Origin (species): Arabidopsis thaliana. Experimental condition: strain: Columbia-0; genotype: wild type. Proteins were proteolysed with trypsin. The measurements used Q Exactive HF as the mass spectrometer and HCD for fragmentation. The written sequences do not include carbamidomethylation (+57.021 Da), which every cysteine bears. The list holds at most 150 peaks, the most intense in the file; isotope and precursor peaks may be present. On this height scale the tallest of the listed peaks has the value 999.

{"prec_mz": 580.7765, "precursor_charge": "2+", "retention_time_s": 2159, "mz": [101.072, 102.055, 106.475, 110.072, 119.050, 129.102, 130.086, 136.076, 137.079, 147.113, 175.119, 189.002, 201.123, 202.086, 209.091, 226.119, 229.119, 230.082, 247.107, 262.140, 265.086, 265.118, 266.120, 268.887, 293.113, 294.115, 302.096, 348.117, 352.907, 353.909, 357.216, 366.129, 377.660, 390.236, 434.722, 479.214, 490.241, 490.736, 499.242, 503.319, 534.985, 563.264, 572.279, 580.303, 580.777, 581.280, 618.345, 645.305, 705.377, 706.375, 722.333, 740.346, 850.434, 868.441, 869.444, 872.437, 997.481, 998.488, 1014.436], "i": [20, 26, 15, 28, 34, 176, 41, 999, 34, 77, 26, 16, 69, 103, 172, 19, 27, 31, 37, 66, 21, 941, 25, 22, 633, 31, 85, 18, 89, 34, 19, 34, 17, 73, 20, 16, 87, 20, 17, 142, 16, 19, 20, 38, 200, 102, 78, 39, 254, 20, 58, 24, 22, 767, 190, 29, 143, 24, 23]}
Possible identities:
  YEYSDLKDK: firm
PTMs: none
Elemental formula: C52H77N11O19
Matched intensity: 84%
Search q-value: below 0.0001
Measured neutral mass: 1159.538 Da
Annotated peaks:
y1 +K 147.113
y2 +D 262.140
y3 +K 390.236
y4 +L 503.319
y5 +D 618.345
y6 +S 705.377
y7 +Y 868.441
y7++ 434.722
y8 +E 997.481
y8++ 499.242
b2 +YE 293.113
b8 1014.436
y1-H2O 129.102
y1-NH3 130.086
y7-H2O 850.434
y8-H2O++ 490.241
y8-NH3++ 490.736
a2 265.118
precursor++ 580.777
internal DL-CO 201.123
internal DL 229.119
internal YSD-H2O 348.117
internal DLK 357.216
internal YSD 366.129
internal YSDL 479.214
immonium E 102.055
immonium Y 136.076
immonium Y iso1 137.079
a2 iso1 266.120
b2 iso1 294.115
precursor++ iso1 581.280
y6 iso1 706.375
y7 iso1 869.444
y8 iso1 998.488